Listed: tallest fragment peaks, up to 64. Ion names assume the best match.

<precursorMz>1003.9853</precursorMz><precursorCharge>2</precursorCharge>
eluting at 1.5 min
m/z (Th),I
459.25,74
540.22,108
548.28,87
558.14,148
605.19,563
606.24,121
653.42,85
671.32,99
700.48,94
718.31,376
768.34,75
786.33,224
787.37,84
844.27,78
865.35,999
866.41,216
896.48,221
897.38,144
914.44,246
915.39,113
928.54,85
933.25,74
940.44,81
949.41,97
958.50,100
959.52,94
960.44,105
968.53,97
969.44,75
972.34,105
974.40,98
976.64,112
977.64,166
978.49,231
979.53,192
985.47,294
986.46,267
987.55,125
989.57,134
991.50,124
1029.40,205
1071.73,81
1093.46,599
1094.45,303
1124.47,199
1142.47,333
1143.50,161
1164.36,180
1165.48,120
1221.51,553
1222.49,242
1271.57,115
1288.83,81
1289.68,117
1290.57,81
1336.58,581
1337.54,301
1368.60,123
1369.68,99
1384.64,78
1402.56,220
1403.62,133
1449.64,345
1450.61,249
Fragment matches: [(548.28, "y5"), (605.19, "y6"), (718.31, "y7"), (865.35, "y8"), (978.49, "y9"), (1093.46, "y10"), (1164.36, "y11"), (1221.51, "y12"), (1336.58, "y13"), (1449.64, "y14"), (459.25, "b4"), (558.14, "b5"), (671.32, "b6"), (786.33, "b7"), (914.44, "b9"), (1029.40, "b10"), (1142.47, "b11"), (1289.68, "b12"), (1402.56, "b13"), (960.44, "y9-H2O"), (540.22, "b5-H2O"), (768.34, "b7-H2O"), (1124.47, "b11-H2O"), (1271.57, "b12-H2O"), (1384.64, "b13-H2O"), (606.24, "y6 isotope"), (787.37, "b7 isotope"), (866.41, "y8 isotope"), (915.39, "b9 isotope"), (1094.45, "y10 isotope"), (1143.50, "b11 isotope"), (1165.48, "y11 isotope"), (1222.49, "y12 isotope"), (1290.57, "b12 isotope"), (1337.54, "y13 isotope"), (1403.62, "b13 isotope"), (1450.61, "y14 isotope")]
Plausible peptides:
#1 TLDEVIDGADIFLGC[Carbamidomethyl]SGPK (confidence 99%)
Modifications: carbamidomethylation on C15
Intensity explained: 73%
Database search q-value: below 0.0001
Observed mass: 2005.956 Da
Order not fixed by the main ion series: T1-E4, C15-K19

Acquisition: Proteins were cut into peptides with trypsin. Data acquired on LTQ Orbitrap Velos. Fragment tolerance: 0.5 m/z.